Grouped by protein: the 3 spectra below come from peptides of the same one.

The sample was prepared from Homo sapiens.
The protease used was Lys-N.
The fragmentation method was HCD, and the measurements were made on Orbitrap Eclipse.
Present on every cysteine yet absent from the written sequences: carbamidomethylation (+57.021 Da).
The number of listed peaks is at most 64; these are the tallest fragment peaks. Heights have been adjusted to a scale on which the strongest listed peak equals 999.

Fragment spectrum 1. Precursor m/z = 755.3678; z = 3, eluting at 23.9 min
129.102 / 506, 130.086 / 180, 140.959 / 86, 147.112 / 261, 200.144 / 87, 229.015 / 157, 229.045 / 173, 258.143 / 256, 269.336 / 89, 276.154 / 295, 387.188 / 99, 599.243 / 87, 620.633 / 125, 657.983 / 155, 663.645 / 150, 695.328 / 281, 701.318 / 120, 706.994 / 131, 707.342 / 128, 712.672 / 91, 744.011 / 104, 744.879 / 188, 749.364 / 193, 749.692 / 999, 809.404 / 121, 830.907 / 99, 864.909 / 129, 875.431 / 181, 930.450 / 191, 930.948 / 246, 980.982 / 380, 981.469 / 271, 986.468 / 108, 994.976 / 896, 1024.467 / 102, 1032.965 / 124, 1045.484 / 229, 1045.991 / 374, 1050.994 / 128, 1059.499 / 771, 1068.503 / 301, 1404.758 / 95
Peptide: KAQFERDLQTRDEQNEEK
Confidence: 0.99
Interpreted peaks:
147.11: y1+ +K
276.15: y2+ +E
695.33: y11++
830.91: y13++ +RD
1032.97: y16++ +QFE
1068.50: y17++ +A
712.67: y17+++
875.43: b7+
744.88: b12++
809.40: b13++ +E
930.45: b15++ +QN
994.98: b16++ +E
1059.50: b17++ +E
129.10: y1-H2O+
130.09: y1-NH3+
258.14: y2-H2O+
387.19: y3-H2O+
1024.47: y16-NH3++
864.91: b14-NH3++
986.47: b16-NH3++
1050.99: b17-NH3++
749.36: prec-H2O+++
749.69: prec-NH3+++
930.95: b15++ 13C

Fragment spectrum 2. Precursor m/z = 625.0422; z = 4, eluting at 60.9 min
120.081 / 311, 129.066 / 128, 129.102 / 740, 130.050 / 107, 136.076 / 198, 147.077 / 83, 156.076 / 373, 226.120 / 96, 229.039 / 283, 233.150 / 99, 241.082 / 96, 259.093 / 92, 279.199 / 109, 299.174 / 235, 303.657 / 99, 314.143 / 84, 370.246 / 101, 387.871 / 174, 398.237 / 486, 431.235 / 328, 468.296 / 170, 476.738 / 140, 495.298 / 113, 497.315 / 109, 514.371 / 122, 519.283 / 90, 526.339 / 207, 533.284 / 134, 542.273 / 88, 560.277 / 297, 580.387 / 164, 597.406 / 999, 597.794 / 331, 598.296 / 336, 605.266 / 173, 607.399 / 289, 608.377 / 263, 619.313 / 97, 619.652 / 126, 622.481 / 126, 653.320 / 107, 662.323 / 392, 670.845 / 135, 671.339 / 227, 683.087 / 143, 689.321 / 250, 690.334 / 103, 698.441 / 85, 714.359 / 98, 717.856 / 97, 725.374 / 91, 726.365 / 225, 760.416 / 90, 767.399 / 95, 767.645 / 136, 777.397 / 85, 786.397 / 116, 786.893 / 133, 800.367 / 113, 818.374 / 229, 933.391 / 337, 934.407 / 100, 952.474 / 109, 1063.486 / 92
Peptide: KMQAHIQDLEEQLDEEEGARQ
Confidence: 0.90
Interpreted peaks:
147.08: y1+ +Q
431.24: y4+ +GAR
560.28: y5+ +E
689.32: y6+ +E
818.37: y7+ +E
933.39: y8+ +D
952.47: b8+
476.74: b8++
533.28: b9++ +L
597.79: b10++ +E
662.32: b11++ +E
726.37: b12++ +Q
129.07: y1-H2O+
130.05: y1-NH3+
542.27: y5-H2O+
800.37: y7-H2O+
653.32: b11-H2O++
598.30: b10++ 13C

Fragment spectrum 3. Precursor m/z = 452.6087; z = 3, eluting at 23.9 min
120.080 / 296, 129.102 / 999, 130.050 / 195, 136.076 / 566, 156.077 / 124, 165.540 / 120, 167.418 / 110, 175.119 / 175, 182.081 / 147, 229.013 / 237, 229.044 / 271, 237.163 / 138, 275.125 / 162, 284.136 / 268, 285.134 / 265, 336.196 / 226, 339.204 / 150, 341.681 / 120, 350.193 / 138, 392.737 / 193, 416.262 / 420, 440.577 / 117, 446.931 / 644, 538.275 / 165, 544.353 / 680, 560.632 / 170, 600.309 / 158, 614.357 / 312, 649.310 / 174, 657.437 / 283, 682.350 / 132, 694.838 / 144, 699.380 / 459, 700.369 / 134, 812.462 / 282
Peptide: KARDEVIKQLR
Confidence: 0.99
Interpreted peaks:
175.12: y1+ +R
416.26: y3+ +QL
544.35: y4+ +K
657.44: y5+ +I
614.36: y10++
600.31: b5+
699.38: b6+ +V
350.19: b6++
812.46: b7+ +I
682.35: b6-NH3+
341.68: b6-NH3++
446.93: prec-NH3+++

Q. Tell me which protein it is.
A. Myosin-10 (MYH10, P35580).